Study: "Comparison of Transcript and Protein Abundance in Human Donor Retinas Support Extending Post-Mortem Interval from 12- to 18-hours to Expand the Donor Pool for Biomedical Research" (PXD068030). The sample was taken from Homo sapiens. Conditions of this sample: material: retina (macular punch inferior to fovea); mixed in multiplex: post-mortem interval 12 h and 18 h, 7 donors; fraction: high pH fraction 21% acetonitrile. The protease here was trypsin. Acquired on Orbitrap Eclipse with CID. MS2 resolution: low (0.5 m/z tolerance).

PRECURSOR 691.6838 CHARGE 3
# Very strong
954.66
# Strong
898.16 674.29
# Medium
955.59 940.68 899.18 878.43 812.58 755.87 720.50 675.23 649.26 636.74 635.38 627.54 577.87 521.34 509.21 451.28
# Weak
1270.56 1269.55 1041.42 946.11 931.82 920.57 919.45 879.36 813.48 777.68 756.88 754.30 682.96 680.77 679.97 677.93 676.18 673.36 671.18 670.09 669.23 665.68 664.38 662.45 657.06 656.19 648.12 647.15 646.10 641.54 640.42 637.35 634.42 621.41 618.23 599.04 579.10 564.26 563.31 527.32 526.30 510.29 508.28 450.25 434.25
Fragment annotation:
450.25 y_4
919.45 y_9
434.25 b_1
878.43 b_5
1041.42 b_6
521.34 b_6(2+)
577.87 b_7(2+)
1269.55 b_8
635.38 b_8(2+)
720.50 b_10(2+)
755.87 b_11(2+)
812.58 b_12(2+)
898.16 b_14(2+)
954.66 b_15(2+)
674.29 y_7-NH3
675.23 y_7-NH3 isotope
879.36 b_5 isotope
920.57 y_9 isotope
1270.56 b_8 isotope
Candidates: {"[+304.2071]-EEADEYIDIGALNGIF": 0.90}
Molecular formula: C87[13C]7H142N18[15N]2O32; Explained intensity: 58%; Cleavages seen: 10 of 15; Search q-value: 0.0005; From protein: ATP-citrate synthase (ACLY, P53396); Observed mass: 2072.030 Da; Peptide ends: one end was not made by the enzyme